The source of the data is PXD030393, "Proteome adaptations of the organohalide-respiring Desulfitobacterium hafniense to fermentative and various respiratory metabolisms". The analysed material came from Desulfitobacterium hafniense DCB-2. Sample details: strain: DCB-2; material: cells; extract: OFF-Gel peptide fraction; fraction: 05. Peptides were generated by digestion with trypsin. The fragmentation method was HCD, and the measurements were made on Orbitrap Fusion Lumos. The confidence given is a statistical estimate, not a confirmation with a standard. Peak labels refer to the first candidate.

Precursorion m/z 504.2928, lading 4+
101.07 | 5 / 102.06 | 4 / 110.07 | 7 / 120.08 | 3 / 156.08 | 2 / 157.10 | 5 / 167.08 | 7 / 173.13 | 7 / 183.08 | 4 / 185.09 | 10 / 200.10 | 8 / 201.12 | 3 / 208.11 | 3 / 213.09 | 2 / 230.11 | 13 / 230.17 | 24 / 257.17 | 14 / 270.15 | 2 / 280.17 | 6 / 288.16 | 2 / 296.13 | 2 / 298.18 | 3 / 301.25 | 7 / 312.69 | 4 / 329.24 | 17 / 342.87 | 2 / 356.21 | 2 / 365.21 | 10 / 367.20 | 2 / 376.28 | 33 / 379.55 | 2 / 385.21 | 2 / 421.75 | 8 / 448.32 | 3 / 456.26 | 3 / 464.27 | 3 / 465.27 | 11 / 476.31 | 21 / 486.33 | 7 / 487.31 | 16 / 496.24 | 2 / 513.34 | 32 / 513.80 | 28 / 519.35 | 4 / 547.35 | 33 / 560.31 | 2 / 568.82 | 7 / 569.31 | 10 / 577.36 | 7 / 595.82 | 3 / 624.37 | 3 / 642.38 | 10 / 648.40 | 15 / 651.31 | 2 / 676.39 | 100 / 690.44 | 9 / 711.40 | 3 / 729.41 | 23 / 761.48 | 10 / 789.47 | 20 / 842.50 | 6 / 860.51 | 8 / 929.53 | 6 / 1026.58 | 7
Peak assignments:
ion	m/z
y1	376.28
y2	513.34
y2²⁺	257.17
y3	642.38
y4	729.41
y4²⁺	365.21
y5	842.50
y5²⁺	421.75
y6	929.53
y6²⁺	465.27
y7	1026.58
y7²⁺	513.80
y7³⁺	342.87
b1	329.24
b2	476.31
b3	547.35
b4	676.39
b5	789.47
b6	860.51
y3-H2O	624.37
y3-H2O²⁺	312.69
y4-H2O	711.40
y4-H2O²⁺	356.21
y6-H2O²⁺	456.26
y8-H2O²⁺	568.82
y8-NH3²⁺	569.31
a1	301.25
a2	448.32
a3	519.35
a4	648.40
a5	761.48
internal PS-CO	157.10
internal PS-H2O	167.08
internal SL-CO	173.13
internal PS	185.09
internal AQ	200.10
internal SL	201.12
internal SLS-H2O	270.15
internal PSL-H2O	280.17
internal SLS	288.16
internal PSL	298.18
internal AEIA	385.21
internal PSLSEH	651.31
Q immonium	101.07
E immonium	102.06
H immonium	110.07
F immonium	120.08
cleaved tag	230.17
Peptide call: [TMT6plex]-VFAEIAQPSLSEHK[TMT6plex] - very strong, 99%
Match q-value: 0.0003 | Observed mass: 2013.142 Da | Residues the ladder does not order: none